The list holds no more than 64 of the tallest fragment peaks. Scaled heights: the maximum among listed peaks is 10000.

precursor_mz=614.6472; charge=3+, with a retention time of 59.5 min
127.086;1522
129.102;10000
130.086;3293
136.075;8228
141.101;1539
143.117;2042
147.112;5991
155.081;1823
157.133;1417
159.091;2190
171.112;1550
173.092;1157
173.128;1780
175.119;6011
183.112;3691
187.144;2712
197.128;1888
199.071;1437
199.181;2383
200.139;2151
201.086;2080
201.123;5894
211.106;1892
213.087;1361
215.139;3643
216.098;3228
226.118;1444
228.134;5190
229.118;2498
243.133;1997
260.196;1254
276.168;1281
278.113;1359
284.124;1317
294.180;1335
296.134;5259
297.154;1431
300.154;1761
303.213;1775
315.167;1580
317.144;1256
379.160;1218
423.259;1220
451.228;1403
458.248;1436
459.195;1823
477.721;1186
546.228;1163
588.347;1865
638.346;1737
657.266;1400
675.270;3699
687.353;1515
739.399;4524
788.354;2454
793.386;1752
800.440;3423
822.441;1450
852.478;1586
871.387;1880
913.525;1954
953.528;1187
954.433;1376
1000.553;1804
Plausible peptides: {"(cam)-THYSELTTLTSQYIK": "toss-up, 55%", "TH(cam)YSELTTLTSQYIK": "long shot, 20%"}
Measured neutral mass: 1840.920 Da
Assignments (first sequence): 129.102 -> y1-H2O | 130.086 -> y1-NH3 | 136.075 -> imm Y | 147.112 -> y1 | 260.196 -> y2 | 296.134 -> b2 | 317.144 -> int(TSQ) | 379.160 -> int(SQY) | 423.259 -> y3 | 459.195 -> b3 | 546.228 -> b4 | 638.346 -> y5 | 657.266 -> b5-H2O | 675.270 -> b5 | 739.399 -> y6 | 788.354 -> b6 | 852.478 -> y7 | 871.387 -> b7-H2O | 953.528 -> y8

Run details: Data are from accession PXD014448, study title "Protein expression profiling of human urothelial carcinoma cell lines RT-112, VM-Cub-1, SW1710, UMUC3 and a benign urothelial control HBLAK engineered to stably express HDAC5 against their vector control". Organism of origin: Homo sapiens. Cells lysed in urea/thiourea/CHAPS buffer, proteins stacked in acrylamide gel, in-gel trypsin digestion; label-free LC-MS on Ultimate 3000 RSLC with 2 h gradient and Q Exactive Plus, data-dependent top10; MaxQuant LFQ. Sample conditions: strain: HBLAK; material: cultured cells; genotype: empty vector control; health: benign urothelial; medium: CnT-Prime epithelial culture medium. Digested with trypsin. Frag. method: HCD.